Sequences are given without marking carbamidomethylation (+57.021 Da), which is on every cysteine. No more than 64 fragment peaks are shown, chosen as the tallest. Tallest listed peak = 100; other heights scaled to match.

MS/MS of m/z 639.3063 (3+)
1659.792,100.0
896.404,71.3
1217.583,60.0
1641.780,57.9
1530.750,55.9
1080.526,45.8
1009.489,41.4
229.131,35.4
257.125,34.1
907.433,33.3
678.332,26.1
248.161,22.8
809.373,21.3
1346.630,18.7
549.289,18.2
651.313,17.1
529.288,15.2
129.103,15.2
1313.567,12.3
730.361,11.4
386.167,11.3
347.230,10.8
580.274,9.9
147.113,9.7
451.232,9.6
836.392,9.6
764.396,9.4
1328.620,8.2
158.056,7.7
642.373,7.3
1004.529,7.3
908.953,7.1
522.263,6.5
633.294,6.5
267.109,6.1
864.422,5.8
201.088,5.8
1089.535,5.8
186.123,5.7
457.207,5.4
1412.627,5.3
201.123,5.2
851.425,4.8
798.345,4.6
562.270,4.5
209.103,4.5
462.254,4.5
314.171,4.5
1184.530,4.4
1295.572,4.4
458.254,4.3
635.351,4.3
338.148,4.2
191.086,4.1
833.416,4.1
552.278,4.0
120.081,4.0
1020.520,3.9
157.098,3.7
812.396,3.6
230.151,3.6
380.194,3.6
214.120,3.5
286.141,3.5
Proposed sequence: (carb)-GGVEALEHALSMESDVTK - favoured
Explained peaks:
- 129.10: y1-H2O+
- 147.11: y1+
- 157.10: int(GV)
- 158.06: b2+
- 201.09: int(EA)
- 201.12: int(LS)
- 209.10: int(HA)
- 229.13: a3+
- 230.15: y2-H2O+
- 248.16: y2+
- 257.13: b3+
- 267.11: int(EH)
- 286.14: int(GVE)
- 314.17: int(EAL)
- 338.15: int(EHA)
- 347.23: y3+
- 380.19: int(LEH)
- 386.17: b4+
- 451.23: int(ALEH)
- 457.21: b5+
- 462.25: y4+
- 549.29: y5+
- 552.28: b6-H2O+
- 678.33: y6+
- 730.36: y13++
- 809.37: y7+
- 836.39: b8+
- 896.40: y8+
- 907.43: b9+
- 1009.49: y9+
- 1020.52: b10+
- 1080.53: y10+
- 1089.54: b11-H2O+
- 1217.58: y11+
- 1328.62: y12-H2O+
- 1346.63: y12+
- 1530.75: y14+
- 1641.78: y15-H2O+
- 1659.79: y15+

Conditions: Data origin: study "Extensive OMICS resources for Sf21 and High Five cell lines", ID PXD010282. Species listed for the study: Spodoptera frugiperda and Trichoplusia ni. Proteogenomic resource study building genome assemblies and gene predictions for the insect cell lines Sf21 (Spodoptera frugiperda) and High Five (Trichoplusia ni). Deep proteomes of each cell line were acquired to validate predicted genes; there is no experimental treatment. Recorded for this sample: strain: High Five; material: cells; extract: tryptic peptides, high pH reversed-phase prefractionated; method: MaxQuant Andromeda peak list, HCD FTMS. Peptides were generated by digestion with trypsin. Fragments with a clear isotope pattern were recalculated as singly charged ions.